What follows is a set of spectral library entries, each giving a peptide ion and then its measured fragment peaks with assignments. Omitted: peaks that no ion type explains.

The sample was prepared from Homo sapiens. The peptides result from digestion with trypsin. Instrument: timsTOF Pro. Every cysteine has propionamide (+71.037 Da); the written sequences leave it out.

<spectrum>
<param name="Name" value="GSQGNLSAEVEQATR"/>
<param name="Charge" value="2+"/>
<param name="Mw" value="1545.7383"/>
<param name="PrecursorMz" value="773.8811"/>
<mzs>427.156 540.242 557.267 604.304 644.297 693.329 701.847 702.349 703.371 764.871 765.365 832.420 903.454 926.428 990.484 1103.567 1274.631</mzs>
<intensities>0.410 0.277 0.205 0.569 0.286 0.652 0.143 0.234 0.385 0.163 0.318 0.273 0.567 0.130 1.000 0.310 0.114</intensities>
<ann>"b5-NH3" "b6-NH3" "b6" "y5" "b7" "y13-NH3^2" "y13^2" "y13^2 iso1" "y6" "precursor-H2O^2" "precursor-NH3^2" "y7" "y8" "b10-NH3" "y9" "y10" "y12"</ann>
</spectrum>
ID confidence: firm

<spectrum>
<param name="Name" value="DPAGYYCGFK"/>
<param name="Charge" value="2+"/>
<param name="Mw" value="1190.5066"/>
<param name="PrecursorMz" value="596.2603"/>
<mzs>266.115 284.126 341.148 351.204 426.197 476.215 486.205 490.213 504.209 508.221 525.251 538.749 587.260 587.739 667.281 688.313 841.316 851.382 908.395 979.433</mzs>
<intensities>0.089 0.051 0.127 0.057 0.046 0.132 0.019 0.040 0.126 0.028 0.154 0.310 0.028 0.020 0.036 0.585 0.029 0.310 1.000 0.508</intensities>
<ann>"b3-H2O" "b3" "b4" "y3" "y6^2" "a5" "b5-H2O" "y8^2" "b5" "y4-NH3" "y4" "y9^2" "precursor-H2O^2" "precursor-NH3^2" "b6" "y5" "b7" "y6" "y7" "y8"</ann>
</spectrum>
ID confidence: firm

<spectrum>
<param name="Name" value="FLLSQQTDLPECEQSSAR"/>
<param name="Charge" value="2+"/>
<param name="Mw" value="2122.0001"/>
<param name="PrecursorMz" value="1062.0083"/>
<mzs>333.187 344.155 374.250 420.224 457.242 539.232 548.283 589.342 700.367 717.396 800.428 818.448 851.380 875.387 915.464 931.925 933.454 1018.556 1028.546 1046.548 1053.506 1077.463 1190.544 1305.562 1406.611 1534.678</mzs>
<intensities>0.122 0.049 0.045 0.085 0.083 0.048 0.256 0.054 0.067 0.154 0.060 0.075 0.065 0.092 0.044 0.114 0.185 0.096 0.055 0.448 0.364 1.000 0.124 0.122 0.152 0.135</intensities>
<ann>"y3" "int. SQQ" "b3" "y4" "int. LSQQ" "y9^2" "y5" "b5" "b6-NH3" "b6" "b7-H2O" "b7" "y7" "y15^2" "b8-H2O" "y16^2" "b8" "a9" "b9-H2O" "b9" "precursor-NH3^2" "y9" "y10" "y11" "y12" "y13"</ann>
</spectrum>
ID confidence: firm